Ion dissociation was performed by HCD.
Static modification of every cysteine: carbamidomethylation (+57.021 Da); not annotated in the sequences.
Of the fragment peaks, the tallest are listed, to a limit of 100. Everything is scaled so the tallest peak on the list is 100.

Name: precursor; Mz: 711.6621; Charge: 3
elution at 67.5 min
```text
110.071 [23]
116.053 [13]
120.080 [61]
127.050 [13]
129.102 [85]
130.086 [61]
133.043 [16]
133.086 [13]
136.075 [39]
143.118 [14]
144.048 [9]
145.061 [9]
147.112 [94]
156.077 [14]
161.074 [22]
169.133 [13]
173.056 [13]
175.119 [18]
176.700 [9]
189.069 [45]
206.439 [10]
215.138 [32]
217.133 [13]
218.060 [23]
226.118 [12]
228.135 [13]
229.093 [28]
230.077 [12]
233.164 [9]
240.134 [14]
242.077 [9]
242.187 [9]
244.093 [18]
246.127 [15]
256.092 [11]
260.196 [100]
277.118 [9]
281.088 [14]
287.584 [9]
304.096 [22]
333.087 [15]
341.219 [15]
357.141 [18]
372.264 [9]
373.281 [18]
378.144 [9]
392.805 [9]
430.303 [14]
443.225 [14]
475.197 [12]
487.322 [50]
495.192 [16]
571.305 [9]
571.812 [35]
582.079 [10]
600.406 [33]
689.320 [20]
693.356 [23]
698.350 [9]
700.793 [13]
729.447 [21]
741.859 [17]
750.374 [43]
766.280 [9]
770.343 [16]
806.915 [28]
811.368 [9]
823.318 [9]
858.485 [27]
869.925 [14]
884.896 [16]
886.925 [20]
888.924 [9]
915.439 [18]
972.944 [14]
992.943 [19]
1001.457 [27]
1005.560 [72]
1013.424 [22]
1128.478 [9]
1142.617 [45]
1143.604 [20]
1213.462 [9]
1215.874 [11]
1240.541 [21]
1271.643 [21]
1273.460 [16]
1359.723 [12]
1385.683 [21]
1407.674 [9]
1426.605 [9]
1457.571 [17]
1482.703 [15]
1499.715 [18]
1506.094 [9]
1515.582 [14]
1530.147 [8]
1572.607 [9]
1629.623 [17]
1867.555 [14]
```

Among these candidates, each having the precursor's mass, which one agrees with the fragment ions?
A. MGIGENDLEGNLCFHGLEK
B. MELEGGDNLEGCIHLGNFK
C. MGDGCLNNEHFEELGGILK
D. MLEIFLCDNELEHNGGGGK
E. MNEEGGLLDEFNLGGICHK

It is C, MGDGCLNNEHFEELGGILK.

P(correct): 99%
Ions assigned: 147.112 = y1 | 260.196 = y2 | 373.281 = y3 | 430.303 = y4 | 487.322 = y5 | 600.406 = y6 | 729.447 = y7 | 858.485 = y8 | 1005.560 = y9 | 1142.617 = y10 | 571.812 = y10^2+ | 1271.643 = y11 | 1385.683 = y12 | 693.356 = y12^2+ | 750.374 = y13^2+ | 806.915 = y14^2+ | 886.925 = y15^2+ | 915.439 = y16^2+ | 972.944 = y17^2+ | 1001.457 = y18^2+ | 189.069 = b2 | 304.096 = b3 | 129.102 = y1-18 | 130.086 = y1-17 | 242.187 = y2-18 | 1482.703 = y13-17 | 741.859 = y13-17^2+ | 992.943 = y18-17^2+ | 1515.582 = b13-18 | 1629.623 = b14-17 | 161.074 = a2 | 145.061 = internal-GD-28 | 173.056 = internal-GD | 218.060 = internal-GC | 228.135 = internal-LN | 229.093 = internal-NN | 230.077 = internal-GDG | 244.093 = internal-NE | 277.118 = internal-FE | 333.087 = internal-DGC | 341.219 = internal-LGGI | 495.192 = internal-NNEH | 110.071 = Imm-H | 120.080 = Imm-F | 133.043 = Imm-C(cam)